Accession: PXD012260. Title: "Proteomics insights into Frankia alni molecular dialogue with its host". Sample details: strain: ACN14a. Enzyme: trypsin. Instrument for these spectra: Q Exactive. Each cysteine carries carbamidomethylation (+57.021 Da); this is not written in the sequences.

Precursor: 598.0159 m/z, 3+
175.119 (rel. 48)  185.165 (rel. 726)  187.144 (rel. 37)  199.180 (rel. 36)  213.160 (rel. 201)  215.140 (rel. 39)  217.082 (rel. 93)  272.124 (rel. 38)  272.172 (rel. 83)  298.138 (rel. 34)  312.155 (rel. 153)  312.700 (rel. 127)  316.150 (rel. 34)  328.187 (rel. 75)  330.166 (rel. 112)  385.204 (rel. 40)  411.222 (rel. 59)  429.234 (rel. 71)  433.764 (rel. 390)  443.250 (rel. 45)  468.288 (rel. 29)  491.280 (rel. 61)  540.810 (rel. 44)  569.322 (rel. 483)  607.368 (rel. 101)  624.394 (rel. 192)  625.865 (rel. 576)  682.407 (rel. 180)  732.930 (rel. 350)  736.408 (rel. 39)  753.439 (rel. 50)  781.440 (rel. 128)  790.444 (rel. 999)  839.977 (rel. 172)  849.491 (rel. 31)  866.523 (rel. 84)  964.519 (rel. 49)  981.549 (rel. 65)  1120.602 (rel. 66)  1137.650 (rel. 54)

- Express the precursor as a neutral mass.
  Subtract 1.00728 from the m/z and multiply the result by 3: 1791.026 Da.

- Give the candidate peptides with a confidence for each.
  LVDTLLGVDLEPVRPR 0.99

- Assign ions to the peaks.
  y1 at 175.119; y2 at 272.172; y5 at 624.394; y5^2+ at 312.700; y6 at 753.439; y7 at 866.523; y7^2+ at 433.764; y8 at 981.549; y8^2+ at 491.280; y9^2+ at 540.810; y10^2+ at 569.322; y11^2+ at 625.865; y12^2+ at 682.407; y13^2+ at 732.930; y14^2+ at 790.444; y15^2+ at 839.977; b2 at 213.160; b3 at 328.187; b4 at 429.234; y5-NH3 at 607.368; y6-NH3 at 736.408; y7-NH3 at 849.491; y8-NH3 at 964.519; y10-NH3 at 1120.602; y14-H2O^2+ at 781.440; b4-H2O at 411.222; a2 at 185.165; internal-TL-CO at 187.144; internal-TL at 215.140; internal-DT at 217.082; internal-GVD at 272.124; internal-VDT-H2O at 298.138; internal-DTL-H2O at 312.155; internal-VDT at 316.150; internal-DTL at 330.166; internal-DTLL at 443.250

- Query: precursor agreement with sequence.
  Taking 598.0158 as the calculated m/z, the error equals +0.2 ppm.

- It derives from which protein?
  L-cysteine:1D-myo-inositol 2-amino-2-deoxy-alpha-D-glucopyranoside ligase (mshC, Q0RLV2), residues 396 to 411.

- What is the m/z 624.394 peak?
  Peak at m/z 624.394, assigned y5: the last 5 residues (PVRPR), charge 1+.